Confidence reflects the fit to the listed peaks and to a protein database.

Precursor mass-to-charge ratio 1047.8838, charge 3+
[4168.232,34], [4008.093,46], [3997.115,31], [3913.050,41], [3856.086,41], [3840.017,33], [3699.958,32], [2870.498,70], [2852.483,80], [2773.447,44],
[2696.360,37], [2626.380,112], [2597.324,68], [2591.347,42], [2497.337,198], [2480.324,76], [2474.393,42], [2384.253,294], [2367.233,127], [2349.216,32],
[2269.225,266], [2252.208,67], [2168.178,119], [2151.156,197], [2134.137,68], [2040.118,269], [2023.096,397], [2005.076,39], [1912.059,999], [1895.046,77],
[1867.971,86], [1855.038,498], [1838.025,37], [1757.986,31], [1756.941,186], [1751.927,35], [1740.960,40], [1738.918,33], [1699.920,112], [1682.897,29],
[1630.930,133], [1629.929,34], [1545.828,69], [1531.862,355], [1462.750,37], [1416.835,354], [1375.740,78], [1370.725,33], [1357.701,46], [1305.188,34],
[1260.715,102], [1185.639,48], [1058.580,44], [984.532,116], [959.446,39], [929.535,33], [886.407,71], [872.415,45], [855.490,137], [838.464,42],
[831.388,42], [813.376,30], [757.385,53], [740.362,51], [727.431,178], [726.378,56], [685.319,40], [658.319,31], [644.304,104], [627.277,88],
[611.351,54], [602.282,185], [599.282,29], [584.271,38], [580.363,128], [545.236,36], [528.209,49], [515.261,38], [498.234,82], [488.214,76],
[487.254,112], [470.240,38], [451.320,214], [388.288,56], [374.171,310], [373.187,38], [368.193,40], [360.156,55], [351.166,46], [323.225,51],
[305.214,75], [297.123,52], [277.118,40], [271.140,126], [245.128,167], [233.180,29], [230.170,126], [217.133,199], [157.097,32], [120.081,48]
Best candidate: VGNPFELDTQQGPQVDK[TMTpro]EQFEK[TMTpro] (almost certain)
Formula: C127[13C]14H219N31[15N]4O45
Calculated mass: 3140.6275 Da
Share of listed intensity explained: 41%
Cleavages seen: 15 of 21
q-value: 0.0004
Protein's organism: Rattus norvegicus
Observed mass: 3140.630 Da
Residues whose order the peaks leave open: V1-G2, T9-Q14
Marked peaks: imm. F 120.081 | b2 157.097 | b3 271.140 | tag ion 305.214 | b4-NH3 351.166 | b4 368.193 | internal-PFE 374.171 | y1 451.320 | internal-PFEL 487.254 | internal-NPFE 488.214 | b5-NH3 498.234 | b5 515.261 | y2 580.363 | internal-PFELD 602.282 | b6-NH3 627.277 | b6 644.304 | y3 727.431 | b7-NH3 740.362 | b7 757.385 | y4-NH3 838.464 | y4 855.490 | b8 872.415 | y5 984.532 | y17-H2O^2 1305.188 | y6 1416.835 | y7 1531.862 | y8 1630.930 | y10-H2O 1838.025 | y11-H2O 1895.046 | y12-H2O 2023.096 | y13-H2O 2151.156 | y14-H2O 2252.208 | y15-H2O 2367.233 | y16-H2O 2480.324

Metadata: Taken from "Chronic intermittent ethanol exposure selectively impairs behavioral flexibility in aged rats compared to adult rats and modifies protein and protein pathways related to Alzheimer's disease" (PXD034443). The biological source of the sample is Rattus norvegicus. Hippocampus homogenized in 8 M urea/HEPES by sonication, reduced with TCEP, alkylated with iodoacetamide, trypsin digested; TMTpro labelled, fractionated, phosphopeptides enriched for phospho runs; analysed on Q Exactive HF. Conditions of this sample: material: hippocampus; time: young adult (8 weeks old at start); tmt mix: ethanol gavage and water gavage rats; fraction: 18. The protein sample was treated with trypsin for digestion. What were the spectra measured on? Q Exactive HF.